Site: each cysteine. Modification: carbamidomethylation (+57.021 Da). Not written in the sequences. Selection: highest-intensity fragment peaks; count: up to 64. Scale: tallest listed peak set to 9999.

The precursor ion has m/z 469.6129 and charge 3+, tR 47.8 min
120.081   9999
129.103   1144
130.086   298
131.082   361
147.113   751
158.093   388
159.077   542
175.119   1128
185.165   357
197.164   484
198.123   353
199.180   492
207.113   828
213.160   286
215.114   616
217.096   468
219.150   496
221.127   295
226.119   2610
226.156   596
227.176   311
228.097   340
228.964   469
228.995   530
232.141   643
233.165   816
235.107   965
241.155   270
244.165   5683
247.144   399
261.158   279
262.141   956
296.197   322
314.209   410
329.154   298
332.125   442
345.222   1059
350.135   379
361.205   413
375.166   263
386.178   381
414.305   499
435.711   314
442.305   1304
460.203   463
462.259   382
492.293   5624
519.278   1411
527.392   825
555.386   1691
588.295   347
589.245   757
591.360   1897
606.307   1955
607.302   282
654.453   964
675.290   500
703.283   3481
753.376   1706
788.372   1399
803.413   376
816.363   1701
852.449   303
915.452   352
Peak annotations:
  147.11 y1
  262.14 y2
  361.21 y3
  462.26 y4
  519.28 y5
  606.31 y6
  753.38 y7
  852.45 y8
  442.31 b4
  555.39 b5
  654.45 b6
  129.10 y1-H2O
  130.09 y1-NH3
  588.30 y6-H2O
  414.31 a4
  527.39 a5
  296.20 internal LSI-H2O
  314.21 internal LSI
  120.08 Imm-F
Sequences that fit:
1. KLSIIVFSGTVDK, almost certain, 99%
Calculated mass: 1405.8181 Da; Mass error: -0.8 ppm; Matched intensity: 39%; Cleavages seen: 9 of 12
Probably co-isolated: GRDMENLVFLGR/3 at m/z 469.58, with y1 175.12, y2 232.14, b3 329.15, y3 345.22, y4 492.29, y5 591.36, b6 703.28, b7 816.36

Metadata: The enzyme used for digestion was trypsin. Instrument: Orbitrap Exploris 480; fragmentation: HCD.